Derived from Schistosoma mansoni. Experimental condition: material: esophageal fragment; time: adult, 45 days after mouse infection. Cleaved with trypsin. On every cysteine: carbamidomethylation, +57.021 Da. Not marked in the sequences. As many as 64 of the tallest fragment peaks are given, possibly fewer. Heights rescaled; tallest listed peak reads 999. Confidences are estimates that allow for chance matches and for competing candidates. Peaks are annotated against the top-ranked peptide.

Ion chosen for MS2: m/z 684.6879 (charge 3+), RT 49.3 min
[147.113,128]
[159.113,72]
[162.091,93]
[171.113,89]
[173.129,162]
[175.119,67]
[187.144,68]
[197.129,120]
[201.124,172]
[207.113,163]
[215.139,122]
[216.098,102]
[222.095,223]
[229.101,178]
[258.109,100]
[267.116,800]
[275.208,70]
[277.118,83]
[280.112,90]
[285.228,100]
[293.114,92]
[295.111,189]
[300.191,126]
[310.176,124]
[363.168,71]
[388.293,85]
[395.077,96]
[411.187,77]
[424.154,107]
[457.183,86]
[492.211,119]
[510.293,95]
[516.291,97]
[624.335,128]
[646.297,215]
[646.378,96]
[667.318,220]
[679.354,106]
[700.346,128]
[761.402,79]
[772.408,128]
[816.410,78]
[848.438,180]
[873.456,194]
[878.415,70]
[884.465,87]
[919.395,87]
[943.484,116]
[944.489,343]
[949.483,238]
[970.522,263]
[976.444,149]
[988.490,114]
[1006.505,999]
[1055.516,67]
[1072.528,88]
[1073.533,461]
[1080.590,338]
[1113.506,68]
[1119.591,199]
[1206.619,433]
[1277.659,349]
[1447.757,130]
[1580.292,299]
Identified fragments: 147.113 [y1 +K], 275.208 [y2 +K], 388.293 [y3 +I], 646.378 [y5 +EE], 761.402 [y6 +D], 848.438 [y7 +S], 949.483 [y8 +T], 1006.505 [y9 +G], 1119.591 [y10 +L], 1206.619 [y11 +S], 1277.659 [y12 +A], 1447.757 [y14 +GL], 363.168 [b3 +FSQ], 492.211 [b4 +E], 988.490 [y9-18], 772.408 [y15-17(2+)], 207.113 [a2]
Likeliest peptide: FSQEIGLASLGTSDEEIKK (confident, 99%)
Chemical formula: C89H146N22O33; Error: -0.2 ppm; Intensity explained: 33%; Bond coverage: 14 of 18; Source protein: Tryptophan hydroxylase (TPH, O96370); Stretches of unproven order: F1-Q3, G6-L7